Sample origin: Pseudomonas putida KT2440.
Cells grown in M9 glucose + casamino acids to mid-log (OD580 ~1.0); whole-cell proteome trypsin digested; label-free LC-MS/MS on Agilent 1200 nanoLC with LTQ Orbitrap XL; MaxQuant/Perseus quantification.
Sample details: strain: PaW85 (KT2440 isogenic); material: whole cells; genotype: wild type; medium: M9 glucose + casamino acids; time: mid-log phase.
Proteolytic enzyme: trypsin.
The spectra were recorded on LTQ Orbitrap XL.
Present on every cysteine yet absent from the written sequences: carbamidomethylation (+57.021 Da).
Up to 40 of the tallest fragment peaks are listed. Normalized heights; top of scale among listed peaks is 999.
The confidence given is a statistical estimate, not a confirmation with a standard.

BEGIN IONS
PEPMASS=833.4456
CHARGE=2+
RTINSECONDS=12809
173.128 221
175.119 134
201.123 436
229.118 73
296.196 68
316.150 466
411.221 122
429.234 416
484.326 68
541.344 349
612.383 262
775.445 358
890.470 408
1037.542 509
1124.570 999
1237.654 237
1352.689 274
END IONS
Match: ISLDLSFDYAGPIVR
Estimated confidence: 0.50
Alternatives: ISLDLSFDYAGPLVR (confidence 0.50)
The I/L forms fit the peaks equally well.
Observed mass: 1664.877 Da
Fragment assignments for the leading candidate:
ion	m/z
a(2)	173.128
y(1)	175.119
b(2)	201.123
internal LD	229.118
b(3)-18	296.196
internal SLD	316.150
b(4)-18	411.221
b(4)	429.234
y(4)	484.326
y(5)	541.344
y(6)	612.383
y(7)	775.445
y(8)	890.470
y(9)	1037.542
y(10)	1124.570
y(11)	1237.654
y(12)	1352.689